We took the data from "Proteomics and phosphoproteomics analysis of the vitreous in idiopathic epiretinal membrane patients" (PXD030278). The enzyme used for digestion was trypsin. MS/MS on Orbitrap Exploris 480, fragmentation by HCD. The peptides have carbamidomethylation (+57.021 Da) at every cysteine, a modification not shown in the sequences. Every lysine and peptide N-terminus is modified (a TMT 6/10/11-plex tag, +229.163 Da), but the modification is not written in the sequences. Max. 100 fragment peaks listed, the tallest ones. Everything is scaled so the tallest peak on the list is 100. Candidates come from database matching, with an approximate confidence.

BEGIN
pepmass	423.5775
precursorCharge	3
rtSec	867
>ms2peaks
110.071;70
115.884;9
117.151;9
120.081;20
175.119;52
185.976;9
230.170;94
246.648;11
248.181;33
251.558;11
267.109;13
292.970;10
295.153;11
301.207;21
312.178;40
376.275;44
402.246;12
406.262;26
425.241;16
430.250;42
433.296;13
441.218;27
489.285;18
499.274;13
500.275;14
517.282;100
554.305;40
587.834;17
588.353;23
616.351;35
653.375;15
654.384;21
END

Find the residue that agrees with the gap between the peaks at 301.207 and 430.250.
The step is 129.043; glutamate (E) has residue mass 129.043 and matches it.

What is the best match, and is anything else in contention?
AESVVLEHR
Chance of being right: 99%
Competing matches: none

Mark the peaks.
immonium H 110.07; y(1) 175.12; cleaved tag 230.17; int EH 267.11; y(2)-17 295.15; b(1) 301.21; y(2) 312.18; b(2) 430.25; y(3) 441.22; a(3) 489.29; b(3)-18 499.27; b(3) 517.28; y(4) 554.31; a(4) 588.35; b(4) 616.35; y(5) 653.38